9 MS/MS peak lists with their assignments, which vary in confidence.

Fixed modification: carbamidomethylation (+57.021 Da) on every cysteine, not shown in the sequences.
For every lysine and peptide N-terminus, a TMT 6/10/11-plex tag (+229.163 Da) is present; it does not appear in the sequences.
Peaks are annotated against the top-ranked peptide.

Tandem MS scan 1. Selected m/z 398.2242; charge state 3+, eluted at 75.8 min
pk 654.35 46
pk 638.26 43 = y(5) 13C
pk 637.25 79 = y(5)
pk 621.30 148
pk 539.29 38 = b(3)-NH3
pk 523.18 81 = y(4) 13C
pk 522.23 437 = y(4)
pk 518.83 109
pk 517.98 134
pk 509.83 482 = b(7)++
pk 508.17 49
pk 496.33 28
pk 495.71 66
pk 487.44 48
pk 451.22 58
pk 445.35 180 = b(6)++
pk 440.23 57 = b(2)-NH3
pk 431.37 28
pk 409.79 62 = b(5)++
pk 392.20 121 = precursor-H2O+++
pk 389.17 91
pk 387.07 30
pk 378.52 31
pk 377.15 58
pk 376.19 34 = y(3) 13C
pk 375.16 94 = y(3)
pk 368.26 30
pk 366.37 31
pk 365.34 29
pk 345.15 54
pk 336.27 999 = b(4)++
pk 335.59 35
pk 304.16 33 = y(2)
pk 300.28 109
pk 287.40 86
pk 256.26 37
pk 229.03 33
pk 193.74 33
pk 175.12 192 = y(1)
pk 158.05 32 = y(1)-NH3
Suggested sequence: RAVDFAER
Confidence in the match: very strong, 99%
Modifications: only the fixed ones
Molecular formula: C49[13C]4H86N15[15N]O15
Error: -4.6 ppm
Backbone bonds with an ion: 5 of 7
Termini: one end was not made by the enzyme

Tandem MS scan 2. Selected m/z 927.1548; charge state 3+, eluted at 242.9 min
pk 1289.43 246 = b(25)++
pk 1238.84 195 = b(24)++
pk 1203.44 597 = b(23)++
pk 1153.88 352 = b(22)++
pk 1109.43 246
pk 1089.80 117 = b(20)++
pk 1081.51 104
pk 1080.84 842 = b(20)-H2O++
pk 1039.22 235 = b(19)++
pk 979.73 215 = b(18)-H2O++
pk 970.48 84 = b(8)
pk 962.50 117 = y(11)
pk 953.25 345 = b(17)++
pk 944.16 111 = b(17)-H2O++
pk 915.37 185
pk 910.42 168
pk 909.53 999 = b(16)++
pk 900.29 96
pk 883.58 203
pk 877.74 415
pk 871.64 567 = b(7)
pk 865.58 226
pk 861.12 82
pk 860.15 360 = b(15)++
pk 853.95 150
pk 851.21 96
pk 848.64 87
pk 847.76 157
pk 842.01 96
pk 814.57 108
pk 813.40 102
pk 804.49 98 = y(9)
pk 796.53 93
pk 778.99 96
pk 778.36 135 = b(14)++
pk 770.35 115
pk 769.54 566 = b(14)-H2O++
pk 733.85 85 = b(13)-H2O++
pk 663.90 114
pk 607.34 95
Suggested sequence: SGDAPLTVNELGTAYVSATTGAVATAL
Confidence in the match: weak, 60%

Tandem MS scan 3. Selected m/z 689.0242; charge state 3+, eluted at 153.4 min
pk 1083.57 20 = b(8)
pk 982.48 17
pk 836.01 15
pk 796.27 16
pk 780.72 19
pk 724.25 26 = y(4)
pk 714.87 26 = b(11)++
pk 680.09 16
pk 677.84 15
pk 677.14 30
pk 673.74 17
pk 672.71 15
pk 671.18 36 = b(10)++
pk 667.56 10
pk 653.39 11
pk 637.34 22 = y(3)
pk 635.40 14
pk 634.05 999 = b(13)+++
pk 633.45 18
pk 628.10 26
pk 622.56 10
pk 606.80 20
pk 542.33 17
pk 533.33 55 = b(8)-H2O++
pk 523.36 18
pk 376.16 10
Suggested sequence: QYAGFSTVEESNKF
Confidence in the match: strong, 90%
Modifications: only the fixed ones
Molecular formula: C88[13C]8H143N19[15N]2O29
Error: -3.0 ppm
Backbone bonds with an ion: 4 of 13
Termini: one end was not made by the enzyme

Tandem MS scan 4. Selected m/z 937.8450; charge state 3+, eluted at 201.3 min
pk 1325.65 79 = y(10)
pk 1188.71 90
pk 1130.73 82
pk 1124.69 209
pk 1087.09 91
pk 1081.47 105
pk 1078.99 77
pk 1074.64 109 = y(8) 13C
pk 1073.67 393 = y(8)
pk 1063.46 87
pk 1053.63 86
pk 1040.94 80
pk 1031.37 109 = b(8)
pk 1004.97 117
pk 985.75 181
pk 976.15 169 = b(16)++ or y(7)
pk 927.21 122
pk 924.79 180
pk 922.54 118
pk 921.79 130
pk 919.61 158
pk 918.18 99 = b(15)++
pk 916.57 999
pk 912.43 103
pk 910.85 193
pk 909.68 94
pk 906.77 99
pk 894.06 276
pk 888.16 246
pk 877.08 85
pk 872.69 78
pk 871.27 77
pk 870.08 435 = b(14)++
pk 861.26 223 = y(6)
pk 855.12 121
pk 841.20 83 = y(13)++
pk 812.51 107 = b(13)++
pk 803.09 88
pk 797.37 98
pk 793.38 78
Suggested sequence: VM[Oxidation]GALNTVVENLHDPDKVSSVL
Confidence in the match: moderate, 70%

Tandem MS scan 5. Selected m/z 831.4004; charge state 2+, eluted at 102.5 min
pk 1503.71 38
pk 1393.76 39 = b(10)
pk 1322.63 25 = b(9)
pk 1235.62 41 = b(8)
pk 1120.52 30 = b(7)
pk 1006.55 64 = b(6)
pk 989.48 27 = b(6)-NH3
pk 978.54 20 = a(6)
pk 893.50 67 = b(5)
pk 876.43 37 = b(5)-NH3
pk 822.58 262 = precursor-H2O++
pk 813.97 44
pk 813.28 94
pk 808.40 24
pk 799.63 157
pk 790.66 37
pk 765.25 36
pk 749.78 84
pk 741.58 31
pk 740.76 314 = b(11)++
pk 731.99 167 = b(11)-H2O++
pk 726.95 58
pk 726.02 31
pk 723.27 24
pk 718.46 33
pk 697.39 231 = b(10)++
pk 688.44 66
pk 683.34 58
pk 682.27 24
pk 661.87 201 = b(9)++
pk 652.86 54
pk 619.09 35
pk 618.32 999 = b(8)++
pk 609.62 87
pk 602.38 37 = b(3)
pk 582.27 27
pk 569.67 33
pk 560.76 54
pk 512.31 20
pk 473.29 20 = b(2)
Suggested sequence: SREYQLNDSASY
Confidence in the match: very strong, 99%
Modifications: only the fixed ones
Molecular formula: C68[13C]4H109N18[15N]O26
Error: -2.0 ppm
Backbone bonds with an ion: 9 of 11
Termini: one end was not made by the enzyme

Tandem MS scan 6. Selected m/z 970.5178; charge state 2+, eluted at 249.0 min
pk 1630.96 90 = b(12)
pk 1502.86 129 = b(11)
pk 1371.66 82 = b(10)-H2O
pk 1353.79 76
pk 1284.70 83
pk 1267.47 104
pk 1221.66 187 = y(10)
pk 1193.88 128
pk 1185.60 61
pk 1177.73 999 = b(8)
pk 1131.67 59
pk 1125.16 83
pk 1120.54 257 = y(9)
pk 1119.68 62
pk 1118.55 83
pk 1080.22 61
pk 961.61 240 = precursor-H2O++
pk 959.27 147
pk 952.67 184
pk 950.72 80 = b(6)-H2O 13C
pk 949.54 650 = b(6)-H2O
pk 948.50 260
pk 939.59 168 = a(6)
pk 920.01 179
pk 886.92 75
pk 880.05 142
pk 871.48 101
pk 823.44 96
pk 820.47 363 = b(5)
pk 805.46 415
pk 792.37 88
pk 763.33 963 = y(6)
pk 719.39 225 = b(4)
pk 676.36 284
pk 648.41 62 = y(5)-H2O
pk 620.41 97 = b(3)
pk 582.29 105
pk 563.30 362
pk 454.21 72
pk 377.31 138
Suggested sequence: NLYVTFPIPDLQQY
Confidence in the match: strong, 90%
Modifications: only the fixed ones
Molecular formula: C90[13C]4H139N18[15N]O25
Error: -4.3 ppm
Backbone bonds with an ion: 6 of 13
Termini: one end was not made by the enzyme

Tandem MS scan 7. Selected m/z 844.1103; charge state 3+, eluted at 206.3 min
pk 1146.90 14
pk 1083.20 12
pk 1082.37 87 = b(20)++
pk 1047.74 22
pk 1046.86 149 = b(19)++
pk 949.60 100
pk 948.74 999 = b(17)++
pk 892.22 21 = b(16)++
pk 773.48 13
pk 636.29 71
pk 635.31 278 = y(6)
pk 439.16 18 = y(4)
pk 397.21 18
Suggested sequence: TLTGTVIDSGDGVTHVIPVAEGY
Confidence in the match: weak, 60%

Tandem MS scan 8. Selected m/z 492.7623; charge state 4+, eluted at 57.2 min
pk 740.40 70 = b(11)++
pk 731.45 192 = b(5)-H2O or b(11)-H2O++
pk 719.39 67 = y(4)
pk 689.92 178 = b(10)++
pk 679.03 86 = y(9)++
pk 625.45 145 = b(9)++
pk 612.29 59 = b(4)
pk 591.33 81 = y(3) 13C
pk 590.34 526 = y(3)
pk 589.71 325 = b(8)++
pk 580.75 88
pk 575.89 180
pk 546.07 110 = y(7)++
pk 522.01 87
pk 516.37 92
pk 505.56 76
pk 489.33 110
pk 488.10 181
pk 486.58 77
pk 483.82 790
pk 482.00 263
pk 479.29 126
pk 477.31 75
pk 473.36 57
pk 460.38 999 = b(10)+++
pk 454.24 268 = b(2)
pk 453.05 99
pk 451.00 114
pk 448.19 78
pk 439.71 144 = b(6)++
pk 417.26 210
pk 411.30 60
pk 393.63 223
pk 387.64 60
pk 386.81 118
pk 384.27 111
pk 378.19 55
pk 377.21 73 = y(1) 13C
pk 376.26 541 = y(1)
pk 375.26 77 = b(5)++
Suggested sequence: SHGTHEYHAETIK
Confidence in the match: very strong, 99%
Modifications: only the fixed ones
Molecular formula: C81[13C]8H136N22[15N]2O26
Error: -3.3 ppm
Backbone bonds with an ion: 9 of 12
Termini: one end was not made by the enzyme

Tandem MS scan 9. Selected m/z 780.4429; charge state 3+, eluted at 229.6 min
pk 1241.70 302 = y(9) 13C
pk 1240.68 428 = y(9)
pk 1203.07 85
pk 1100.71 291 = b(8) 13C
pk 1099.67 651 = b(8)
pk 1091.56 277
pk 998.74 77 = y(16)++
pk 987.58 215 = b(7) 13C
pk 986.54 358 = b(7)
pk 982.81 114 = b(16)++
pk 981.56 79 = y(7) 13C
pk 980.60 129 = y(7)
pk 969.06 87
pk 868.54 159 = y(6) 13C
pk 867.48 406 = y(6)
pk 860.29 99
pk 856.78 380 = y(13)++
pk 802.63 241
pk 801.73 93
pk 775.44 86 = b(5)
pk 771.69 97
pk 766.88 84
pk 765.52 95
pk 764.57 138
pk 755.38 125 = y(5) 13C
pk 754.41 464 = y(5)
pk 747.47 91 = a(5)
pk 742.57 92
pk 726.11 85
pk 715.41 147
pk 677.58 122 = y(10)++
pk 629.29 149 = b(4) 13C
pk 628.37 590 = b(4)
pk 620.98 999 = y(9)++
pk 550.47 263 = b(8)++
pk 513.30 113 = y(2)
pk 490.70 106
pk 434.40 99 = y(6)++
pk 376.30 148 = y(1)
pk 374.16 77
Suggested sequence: LGLDFPNLPYLID[Dehydrated]GSHK
Confidence in the match: weak, 45%
Next best: LGLDFPNLPYLIDGS[Dehydrated]HK, weak, 45%
Localization is not certain.

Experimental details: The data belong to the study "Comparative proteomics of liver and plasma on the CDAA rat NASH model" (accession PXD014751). Species: Rattus norvegicus. Sample conditions: strain: Han Wistar (RjHan:WI); time: 12 weeks on diet; diet: CDAA and CSAA animals mixed in one TMT plex. Cleaved with trypsin. Data were collected with CID fragmentation on Orbitrap Fusion Lumos. Fragments were measured at unit resolution, so match them within 0.5 m/z.